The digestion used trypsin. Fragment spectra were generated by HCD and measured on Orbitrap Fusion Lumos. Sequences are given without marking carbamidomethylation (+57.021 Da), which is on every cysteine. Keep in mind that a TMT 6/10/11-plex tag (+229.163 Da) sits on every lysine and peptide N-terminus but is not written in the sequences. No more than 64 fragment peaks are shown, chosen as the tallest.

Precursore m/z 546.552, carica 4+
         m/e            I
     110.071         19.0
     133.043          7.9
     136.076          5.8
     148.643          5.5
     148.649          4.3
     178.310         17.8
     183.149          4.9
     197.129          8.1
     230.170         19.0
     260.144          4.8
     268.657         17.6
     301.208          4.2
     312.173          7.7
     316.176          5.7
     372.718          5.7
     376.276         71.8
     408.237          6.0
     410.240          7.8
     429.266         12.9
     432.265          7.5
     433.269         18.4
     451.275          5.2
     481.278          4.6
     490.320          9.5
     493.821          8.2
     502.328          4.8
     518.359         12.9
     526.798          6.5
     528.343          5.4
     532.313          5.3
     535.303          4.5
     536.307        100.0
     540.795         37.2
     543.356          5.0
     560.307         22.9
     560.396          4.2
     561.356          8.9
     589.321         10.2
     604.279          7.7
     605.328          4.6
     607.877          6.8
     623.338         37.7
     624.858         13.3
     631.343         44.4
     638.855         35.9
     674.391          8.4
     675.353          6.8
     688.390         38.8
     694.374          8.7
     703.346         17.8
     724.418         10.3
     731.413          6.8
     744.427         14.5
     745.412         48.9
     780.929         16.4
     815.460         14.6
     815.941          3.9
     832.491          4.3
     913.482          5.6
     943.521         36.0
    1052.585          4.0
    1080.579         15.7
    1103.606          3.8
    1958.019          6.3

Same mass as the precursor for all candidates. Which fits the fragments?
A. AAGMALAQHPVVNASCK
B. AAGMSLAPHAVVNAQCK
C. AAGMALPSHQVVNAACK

Best fit: A

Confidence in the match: 0.99
Explained peaks: 110.07 immonium H; 133.04 immonium C(cam); 197.13 internal PV; 230.17 tag ion; 260.14 y2-NH3++; 268.66 y2++; 301.21 b1+; 312.17 y3++; 376.28 y1+; 410.24 internal PVVN; 429.27 b3+; 481.28 internal PVVNA; 532.31 a4+; 536.31 y2+; 540.80 b9++; 560.31 b4+; 589.32 b10++; 605.33 y3-H2O+; 623.34 y3+; 631.34 b5+; 638.86 b11++; 688.39 b12++; 694.37 y4+; 744.43 b6+; 745.41 b13++; 780.93 b14++; 815.46 b7+; 943.52 b8+; 1052.59 a9+; 1080.58 b9+; 1103.61 y8+